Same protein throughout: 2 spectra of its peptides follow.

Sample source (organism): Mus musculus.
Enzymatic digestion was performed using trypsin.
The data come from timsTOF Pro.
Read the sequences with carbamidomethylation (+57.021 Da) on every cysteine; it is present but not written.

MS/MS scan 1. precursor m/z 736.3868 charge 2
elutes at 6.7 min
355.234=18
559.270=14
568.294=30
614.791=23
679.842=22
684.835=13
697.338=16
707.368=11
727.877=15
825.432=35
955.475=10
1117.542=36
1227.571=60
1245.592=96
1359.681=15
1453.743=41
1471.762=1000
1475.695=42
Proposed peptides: {"ILQYEKEQQHR": "almost certain, 99%"}
Assigned peaks:
b3	355.234
y8++	559.270
y4	568.294
y9-NH3++	614.791
y10++	679.842
y5	697.338
prec-NH3++	727.877
y6	825.432
y8	1117.542
y9-H2O	1227.571
y9	1245.592
prec	1471.762

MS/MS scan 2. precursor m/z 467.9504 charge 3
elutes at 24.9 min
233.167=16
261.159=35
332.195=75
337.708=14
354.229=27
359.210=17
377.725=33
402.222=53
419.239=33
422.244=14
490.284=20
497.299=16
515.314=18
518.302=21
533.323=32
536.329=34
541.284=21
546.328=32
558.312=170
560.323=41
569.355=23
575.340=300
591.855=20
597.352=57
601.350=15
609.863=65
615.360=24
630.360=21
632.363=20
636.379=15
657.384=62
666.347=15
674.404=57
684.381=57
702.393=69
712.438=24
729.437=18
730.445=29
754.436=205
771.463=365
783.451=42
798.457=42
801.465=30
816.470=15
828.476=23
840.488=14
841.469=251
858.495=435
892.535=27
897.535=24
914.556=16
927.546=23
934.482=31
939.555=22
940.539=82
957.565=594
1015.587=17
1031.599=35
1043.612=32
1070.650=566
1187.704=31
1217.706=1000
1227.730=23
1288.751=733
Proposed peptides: {"LAFLVSPVPFRR": "almost certain, 99%"}
Assigned peaks:
internal FL	261.159
b3	332.195
y5++	337.708
y6-NH3++	377.725
y4-NH3	558.312
y4	575.340
internal PVPFR	597.352
y11-NH3++	636.379
y5-NH3	657.384
y5	674.404
y6-NH3	754.436
y6	771.463
y7-H2O	840.488
y7-NH3	841.469
y7	858.495
y8-H2O	939.555
y8-NH3	940.539
y8	957.565
y9	1070.650
y10	1217.706
b11	1227.730
y11	1288.751

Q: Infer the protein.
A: Sorbin and SH3 domain-containing protein 2 (Sorbs2, Q3UTJ2).

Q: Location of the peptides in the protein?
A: ILQYEKEQQHR (557-567), LAFLVSPVPFRR (776-787).

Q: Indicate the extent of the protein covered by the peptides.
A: 23 out of 1180 residues (2%).